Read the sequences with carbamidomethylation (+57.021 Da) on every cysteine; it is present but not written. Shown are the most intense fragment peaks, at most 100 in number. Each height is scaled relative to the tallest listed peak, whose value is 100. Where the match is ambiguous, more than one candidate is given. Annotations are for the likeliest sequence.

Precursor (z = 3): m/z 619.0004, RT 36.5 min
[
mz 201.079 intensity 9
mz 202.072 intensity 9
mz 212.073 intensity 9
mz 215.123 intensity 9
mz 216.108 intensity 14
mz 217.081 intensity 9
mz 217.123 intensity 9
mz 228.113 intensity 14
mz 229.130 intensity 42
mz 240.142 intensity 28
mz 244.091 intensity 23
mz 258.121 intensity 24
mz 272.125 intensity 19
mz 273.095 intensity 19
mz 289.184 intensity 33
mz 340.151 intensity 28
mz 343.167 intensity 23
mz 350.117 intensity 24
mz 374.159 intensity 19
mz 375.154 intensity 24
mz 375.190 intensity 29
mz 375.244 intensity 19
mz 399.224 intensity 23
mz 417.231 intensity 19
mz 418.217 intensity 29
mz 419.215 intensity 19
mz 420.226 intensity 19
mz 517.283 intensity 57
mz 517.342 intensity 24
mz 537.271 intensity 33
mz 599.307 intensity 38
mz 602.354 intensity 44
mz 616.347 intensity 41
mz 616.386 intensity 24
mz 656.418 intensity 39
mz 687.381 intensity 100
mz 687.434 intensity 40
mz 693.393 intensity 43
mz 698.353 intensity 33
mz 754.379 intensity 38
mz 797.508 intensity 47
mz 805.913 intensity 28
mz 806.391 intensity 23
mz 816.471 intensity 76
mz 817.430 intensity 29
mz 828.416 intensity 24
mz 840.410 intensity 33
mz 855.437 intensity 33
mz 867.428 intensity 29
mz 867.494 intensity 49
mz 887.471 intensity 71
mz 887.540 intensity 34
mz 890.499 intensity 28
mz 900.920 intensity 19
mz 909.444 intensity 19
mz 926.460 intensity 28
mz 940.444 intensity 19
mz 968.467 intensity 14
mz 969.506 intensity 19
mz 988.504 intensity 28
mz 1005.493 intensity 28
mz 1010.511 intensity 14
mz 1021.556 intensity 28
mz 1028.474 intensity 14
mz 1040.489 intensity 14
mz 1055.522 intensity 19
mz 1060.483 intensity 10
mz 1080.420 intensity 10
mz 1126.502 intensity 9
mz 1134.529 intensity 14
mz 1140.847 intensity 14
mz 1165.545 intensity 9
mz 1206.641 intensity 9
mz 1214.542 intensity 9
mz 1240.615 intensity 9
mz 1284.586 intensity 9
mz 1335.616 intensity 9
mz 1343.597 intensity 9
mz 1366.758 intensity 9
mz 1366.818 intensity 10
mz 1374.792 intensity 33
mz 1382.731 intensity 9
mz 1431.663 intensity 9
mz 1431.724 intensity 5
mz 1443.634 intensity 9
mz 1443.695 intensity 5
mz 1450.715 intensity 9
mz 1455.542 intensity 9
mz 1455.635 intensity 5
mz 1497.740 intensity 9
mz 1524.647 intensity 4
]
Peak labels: {"y3": 289.184, "y4": 418.217, "y5": 517.283, "y6-NH3": 599.307, "y6": 616.347, "y7": 687.381, "b6": 754.379, "y8": 816.471, "b7": 867.494, "y9": 887.471, "b8": 968.467, "y10": 988.504, "b9-H2O": 1021.556, "y14": 1450.715}
Matches:
1. IYKEYGITAEAVVEAAK - 99%
Modified residues: none
Precursor mass error: +1.0 ppm
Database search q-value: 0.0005
Source protein: transketolase (COLO4_12528, A0A1R3K0M1)
Protein positions: 726-742
Measured neutral mass: 1853.979 Da

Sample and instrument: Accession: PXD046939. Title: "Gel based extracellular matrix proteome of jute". The sample is from Corchorus olitorius. Experimental condition: strain: O-4; material: seedling. Protein cleavage by trypsin. Measurements were performed with TripleTOF 6600 as the instrument.